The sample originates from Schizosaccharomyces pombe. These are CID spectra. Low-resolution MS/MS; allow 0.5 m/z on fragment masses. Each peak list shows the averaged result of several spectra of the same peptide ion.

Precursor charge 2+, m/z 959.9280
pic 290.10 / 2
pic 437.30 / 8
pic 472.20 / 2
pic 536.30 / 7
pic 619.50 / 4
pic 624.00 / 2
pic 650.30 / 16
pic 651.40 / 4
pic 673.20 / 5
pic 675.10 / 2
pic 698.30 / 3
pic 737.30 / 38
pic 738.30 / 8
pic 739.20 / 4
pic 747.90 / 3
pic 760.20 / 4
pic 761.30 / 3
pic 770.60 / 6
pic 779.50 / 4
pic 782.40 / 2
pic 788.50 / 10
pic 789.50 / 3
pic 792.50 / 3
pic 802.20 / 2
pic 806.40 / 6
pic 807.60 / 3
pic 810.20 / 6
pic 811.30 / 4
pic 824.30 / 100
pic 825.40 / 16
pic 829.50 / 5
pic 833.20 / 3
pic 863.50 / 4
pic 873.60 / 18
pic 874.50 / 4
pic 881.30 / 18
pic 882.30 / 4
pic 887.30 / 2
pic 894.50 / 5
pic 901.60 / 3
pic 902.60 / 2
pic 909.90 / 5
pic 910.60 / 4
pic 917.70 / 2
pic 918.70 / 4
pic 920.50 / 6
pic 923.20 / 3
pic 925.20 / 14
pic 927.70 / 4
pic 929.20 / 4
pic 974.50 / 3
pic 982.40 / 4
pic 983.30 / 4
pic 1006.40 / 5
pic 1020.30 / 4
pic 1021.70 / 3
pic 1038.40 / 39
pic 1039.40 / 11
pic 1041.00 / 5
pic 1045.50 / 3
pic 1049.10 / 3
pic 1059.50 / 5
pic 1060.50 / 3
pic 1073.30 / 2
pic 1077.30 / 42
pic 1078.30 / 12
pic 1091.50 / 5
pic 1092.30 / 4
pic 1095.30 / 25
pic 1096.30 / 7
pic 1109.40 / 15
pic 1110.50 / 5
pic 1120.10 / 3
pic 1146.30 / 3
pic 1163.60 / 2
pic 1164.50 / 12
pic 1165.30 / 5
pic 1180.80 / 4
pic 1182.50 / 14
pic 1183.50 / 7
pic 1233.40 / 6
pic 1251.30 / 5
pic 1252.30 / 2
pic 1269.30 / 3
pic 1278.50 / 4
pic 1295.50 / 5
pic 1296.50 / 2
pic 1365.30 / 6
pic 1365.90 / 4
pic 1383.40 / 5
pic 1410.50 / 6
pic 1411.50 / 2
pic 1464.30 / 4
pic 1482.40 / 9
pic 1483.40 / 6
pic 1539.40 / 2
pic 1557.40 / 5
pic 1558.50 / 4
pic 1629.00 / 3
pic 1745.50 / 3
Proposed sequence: DFVFDDAATLSSNVM(ox)DR
Confidence in the match: firm
Elemental formula: C81H123N21O31S
Matched intensity: 65%
Backbone bonds with an ion: 11 of 16
Peak assignments: 290.10 y2 +DR | 437.30 y3 +M(ox) | 536.30 y4 +V | 650.30 y5 +N | 737.30 y6 +S | 824.30 y7 +S | 1038.40 y9 +TL | 1109.40 y10 +A | 1295.50 y12 +DA | 1410.50 y13 +D | 810.20 b7 | 881.30 b8 +A | 982.40 b9 +T | 1095.30 b10 +L | 1182.50 b11 +S | 1383.40 b13 +SN | 1482.40 b14 +V | 1091.50 y10-H2O | 1278.50 y12-NH3 | 1077.30 b10-H2O | 1164.50 b11-H2O | 782.40 a7 | 651.40 y5 M+1 | 738.30 y6 M+1 | 825.40 y7 M+1 | 882.30 b8 M+1 | 1039.40 y9 M+1 | 1078.30 b10-H2O M+1 | 1092.30 y10-H2O M+1 | 1096.30 b10 M+1 | 1110.50 y10 M+1 | 1165.30 b11-H2O M+1 | 1183.50 b11 M+1 | 1296.50 y12 M+1 | 1411.50 y13 M+1 | 1483.40 b14 M+1